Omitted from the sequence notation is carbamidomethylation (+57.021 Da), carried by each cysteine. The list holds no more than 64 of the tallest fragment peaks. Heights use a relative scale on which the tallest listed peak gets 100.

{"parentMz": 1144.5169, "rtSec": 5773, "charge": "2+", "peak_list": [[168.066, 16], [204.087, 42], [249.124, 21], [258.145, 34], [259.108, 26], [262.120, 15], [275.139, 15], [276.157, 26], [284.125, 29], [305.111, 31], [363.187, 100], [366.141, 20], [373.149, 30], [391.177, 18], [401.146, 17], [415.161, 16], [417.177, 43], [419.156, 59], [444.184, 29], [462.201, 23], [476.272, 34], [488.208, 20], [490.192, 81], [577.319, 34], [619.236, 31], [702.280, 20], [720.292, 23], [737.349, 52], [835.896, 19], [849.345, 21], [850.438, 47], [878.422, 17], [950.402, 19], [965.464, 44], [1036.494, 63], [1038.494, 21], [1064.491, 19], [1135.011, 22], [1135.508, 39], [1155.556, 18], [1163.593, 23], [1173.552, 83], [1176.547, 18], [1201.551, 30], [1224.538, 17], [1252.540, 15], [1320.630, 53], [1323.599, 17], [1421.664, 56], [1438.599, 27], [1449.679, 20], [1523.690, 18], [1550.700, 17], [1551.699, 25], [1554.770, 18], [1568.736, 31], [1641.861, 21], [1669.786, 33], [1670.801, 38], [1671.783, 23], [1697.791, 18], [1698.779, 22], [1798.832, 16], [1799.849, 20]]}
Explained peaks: {"363.19": "y3", "1173.55": "y10", "490.19": "b4", "1036.49": "y9", "419.16": "b3", "1421.66": "y12", "1320.63": "y11", "737.35": "y6", "850.44": "y7", "965.46": "y8", "1135.51": "precursor-H2O^2+", "1670.80": "y14 13C", "258.15": "y2-H2O", "476.27": "y4", "577.32": "y5", "1669.79": "y14", "305.11": "b2", "1568.74": "y13", "619.24": "b5", "1438.60": "b12", "276.16": "y2", "1551.70": "b13", "720.29": "b6", "462.20": "a4", "849.35": "b7-H2O", "249.12": "int TF", "702.28": "b6-H2O", "1799.85": "y15 13C", "950.40": "b8-H2O", "1523.69": "a13", "1155.56": "y10-H2O", "1224.54": "a10", "401.15": "b3-H2O", "1798.83": "y15", "262.12": "int FN", "1252.54": "b10"}
Shortlist:
* [Formyl]-EFNAETFTFHADICTLSEK	fairly confident, 85%
Elemental formula: C101H146N24O35S; Calculated monoisotopic mass: 2287.0103 Da; Intensity explained: 67%; Bonds covered: 16 of 18; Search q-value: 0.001; Protein: Albumin (ALB, P02768); Location: 525-543; Organism: Homo sapiens; Precursor neutral mass: 2287.019 Da

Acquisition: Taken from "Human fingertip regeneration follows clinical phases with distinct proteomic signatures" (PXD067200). Sampled organism(s): Homo sapiens. Recorded for this sample: material: wound fluid; clinical group: fingertip amputation wound; treatment: silicone finger cap. The proteins were cleaved with trypsin. Instrument for these spectra: Q Exactive HF.